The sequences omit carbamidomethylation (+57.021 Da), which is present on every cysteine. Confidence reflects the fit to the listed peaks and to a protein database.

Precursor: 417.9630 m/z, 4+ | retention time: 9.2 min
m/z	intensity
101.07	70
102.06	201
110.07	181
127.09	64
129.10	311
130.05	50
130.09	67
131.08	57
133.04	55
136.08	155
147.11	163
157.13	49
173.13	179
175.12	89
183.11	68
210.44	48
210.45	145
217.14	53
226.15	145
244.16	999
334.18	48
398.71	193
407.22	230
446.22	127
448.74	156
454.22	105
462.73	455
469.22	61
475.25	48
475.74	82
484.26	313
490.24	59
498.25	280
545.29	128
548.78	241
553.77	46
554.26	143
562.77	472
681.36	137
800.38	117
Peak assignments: {"147.11": "y1", "244.16": "y2", "446.22": "y4", "545.29": "y5", "334.18": "b5^2+", "398.71": "b6^2+", "462.73": "b7^2+", "498.25": "b8^2+", "562.77": "b9^2+", "129.10": "y1-H2O", "130.09": "y1-NH3", "226.15": "y2-H2O", "454.22": "b7-NH3^2+", "553.77": "b9-H2O^2+", "554.26": "b9-NH3^2+", "101.07": "a1", "102.06": "imm. E"}
Top candidate: QRPREEQAEVSDPK
Est. probability: 0.99
Lower-ranked matches: none found
Modified residues: none; Intensity explained: 60%; Bond coverage: 8 of 13; Source protein: Myosin heavy chain, striated muscle-like isoform X1 (LOC116299520, A0A6P8IE54); Neutral mass: 1667.823 Da; Residues whose order the peaks leave open: Q1-E5, S11-D12

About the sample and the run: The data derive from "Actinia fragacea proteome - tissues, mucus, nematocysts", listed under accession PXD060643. The material is from Actinia fragacea. Sample conditions: material: nematocysts; extract: SDT buffer protein extract, trypsin digest. Protease: trypsin. These spectra were measured on Q Exactive HF.